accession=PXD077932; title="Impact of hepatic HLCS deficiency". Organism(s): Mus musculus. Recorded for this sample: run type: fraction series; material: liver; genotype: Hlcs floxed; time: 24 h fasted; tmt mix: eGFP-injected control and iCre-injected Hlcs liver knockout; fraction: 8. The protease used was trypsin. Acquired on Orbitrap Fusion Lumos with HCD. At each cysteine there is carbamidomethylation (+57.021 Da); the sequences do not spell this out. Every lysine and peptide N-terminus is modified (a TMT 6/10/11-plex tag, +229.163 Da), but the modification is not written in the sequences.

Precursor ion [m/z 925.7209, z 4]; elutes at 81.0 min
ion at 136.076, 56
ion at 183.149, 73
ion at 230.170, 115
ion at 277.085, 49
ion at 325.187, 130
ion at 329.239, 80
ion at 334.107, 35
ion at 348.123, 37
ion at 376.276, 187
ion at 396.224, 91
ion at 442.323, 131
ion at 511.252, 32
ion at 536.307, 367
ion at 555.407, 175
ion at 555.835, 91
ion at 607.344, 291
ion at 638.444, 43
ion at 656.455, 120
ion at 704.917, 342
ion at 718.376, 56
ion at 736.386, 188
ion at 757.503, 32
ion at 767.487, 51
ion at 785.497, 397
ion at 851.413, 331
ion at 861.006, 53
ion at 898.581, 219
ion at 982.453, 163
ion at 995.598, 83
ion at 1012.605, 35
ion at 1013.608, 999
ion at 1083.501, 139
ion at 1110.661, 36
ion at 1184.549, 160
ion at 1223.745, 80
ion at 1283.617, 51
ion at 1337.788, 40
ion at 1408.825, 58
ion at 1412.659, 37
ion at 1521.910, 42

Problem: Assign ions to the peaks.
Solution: 376.276 (y1) | 536.307 (y2) | 607.344 (y3) | 736.386 (y4) | 851.413 (y5) | 982.453 (y6) | 1083.501 (y7) | 1184.549 (y8) | 1283.617 (y9) | 1412.659 (y10) | 329.239 (b1) | 442.323 (b2) | 555.407 (b3) | 656.455 (b4) | 785.497 (b5) | 898.581 (b6) | 1013.608 (b7) | 1110.661 (b8) | 1223.745 (b9) | 1337.788 (b10) | 1408.825 (b11) | 1521.910 (b12) | 718.376 (y4-H2O) | 638.444 (b4-H2O) | 767.487 (b5-H2O) | 995.598 (b7-H2O) | 757.503 (a5) | 277.085 (int M[+15.9949]E) | 325.187 (int PIN) | 334.107 (int M[+15.9949]EG) | 348.123 (int AM[+15.9949]E) | 396.224 (int PINA) | 136.076 (imm(Y)) | 230.170 (tag ion)

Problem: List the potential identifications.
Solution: VIITEIDPINALQAAM[+15.9949]EGYEVTTMDEACK
Probability correct: 99%